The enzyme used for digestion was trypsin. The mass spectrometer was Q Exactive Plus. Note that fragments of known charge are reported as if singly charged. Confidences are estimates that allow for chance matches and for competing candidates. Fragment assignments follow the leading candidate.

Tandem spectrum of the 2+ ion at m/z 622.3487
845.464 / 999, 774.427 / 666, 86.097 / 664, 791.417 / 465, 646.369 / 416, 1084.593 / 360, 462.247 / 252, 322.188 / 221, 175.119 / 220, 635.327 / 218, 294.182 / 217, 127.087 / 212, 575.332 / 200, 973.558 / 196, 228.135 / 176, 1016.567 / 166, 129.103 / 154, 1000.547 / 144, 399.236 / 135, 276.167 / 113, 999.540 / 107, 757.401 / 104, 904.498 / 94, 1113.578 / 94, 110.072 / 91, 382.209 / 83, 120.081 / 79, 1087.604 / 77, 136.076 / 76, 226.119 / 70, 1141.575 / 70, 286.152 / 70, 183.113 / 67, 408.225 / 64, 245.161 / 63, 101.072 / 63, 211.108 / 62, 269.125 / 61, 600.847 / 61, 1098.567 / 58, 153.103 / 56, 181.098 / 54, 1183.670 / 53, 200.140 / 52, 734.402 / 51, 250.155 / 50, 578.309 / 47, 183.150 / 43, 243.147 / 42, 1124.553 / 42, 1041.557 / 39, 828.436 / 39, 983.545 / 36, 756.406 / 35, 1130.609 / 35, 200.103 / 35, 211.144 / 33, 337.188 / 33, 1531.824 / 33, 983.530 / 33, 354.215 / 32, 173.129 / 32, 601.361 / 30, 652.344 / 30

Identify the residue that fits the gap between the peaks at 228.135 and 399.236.
For a gap of 171.101, the match is lysine (K) with carbamylation, with residue mass 171.101.

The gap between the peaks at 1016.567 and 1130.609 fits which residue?
The peaks are 114.042 apart, matching asparagine (N) with residue mass 114.043.

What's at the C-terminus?
Arginine, symbol R.

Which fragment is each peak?
imm L/I: 86.097
imm Q: 101.072
y1+: 175.119
int. AQ: 200.103
a2+: 200.140
b2-NH3+: 211.108
b2+: 228.135
int. K(carb)A: 243.147
y2+: 276.167
int. NK(carb): 286.152
b3-NH3+: 382.209
b3+: 399.236
y3+: 462.247
y4+: 575.332
y5+: 646.369
b6-NH3+: 652.344
y6-NH3+: 757.401
y6+: 774.427
y7-NH3+: 828.436
y7+: 845.464
y8-NH3+: 999.540
y8+: 1016.567
y9-NH3+: 1113.578
y9+: 1130.609

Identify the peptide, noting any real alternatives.
INK(carb)AQALWTR (0.90)

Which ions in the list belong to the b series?
b2 and b3.

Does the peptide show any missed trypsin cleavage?
There are none.

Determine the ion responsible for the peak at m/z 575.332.
Ion y4+ is the peak at m/z 575.332: the last 4 residues (LWTR), charge 1+.